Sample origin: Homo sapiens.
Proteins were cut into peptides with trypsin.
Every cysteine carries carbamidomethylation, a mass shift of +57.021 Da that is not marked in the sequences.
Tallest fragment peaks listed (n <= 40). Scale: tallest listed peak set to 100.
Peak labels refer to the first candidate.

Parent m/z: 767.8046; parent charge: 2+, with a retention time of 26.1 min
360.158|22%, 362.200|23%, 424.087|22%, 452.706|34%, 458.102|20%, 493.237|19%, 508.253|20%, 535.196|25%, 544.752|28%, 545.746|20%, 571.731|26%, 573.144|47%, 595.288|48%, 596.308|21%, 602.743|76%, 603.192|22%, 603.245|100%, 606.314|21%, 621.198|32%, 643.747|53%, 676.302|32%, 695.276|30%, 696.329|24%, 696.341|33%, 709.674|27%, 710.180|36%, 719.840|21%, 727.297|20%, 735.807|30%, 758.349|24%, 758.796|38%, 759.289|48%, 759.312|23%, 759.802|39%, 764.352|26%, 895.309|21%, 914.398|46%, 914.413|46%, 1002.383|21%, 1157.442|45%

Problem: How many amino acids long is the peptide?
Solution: It has 12 residues.

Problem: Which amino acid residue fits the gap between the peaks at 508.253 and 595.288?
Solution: Peak-to-peak difference 87.035; matches serine (S), residue mass 87.032.

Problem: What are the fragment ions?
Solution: 360.16 -> b3-18; 508.25 -> y4; 595.29 -> y5; 603.19 -> b4-18; 621.20 -> b4; 643.75 -> y10^2+; 696.33 -> y6; 735.81 -> prec-64^2+; 758.80 -> prec-18^2+; 759.29 -> prec-17^2+; 914.41 -> y8; 1157.44 -> y9

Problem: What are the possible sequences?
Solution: FTEY[Phospho]SMTSSVM[Oxidation]R
Match probability: 0.99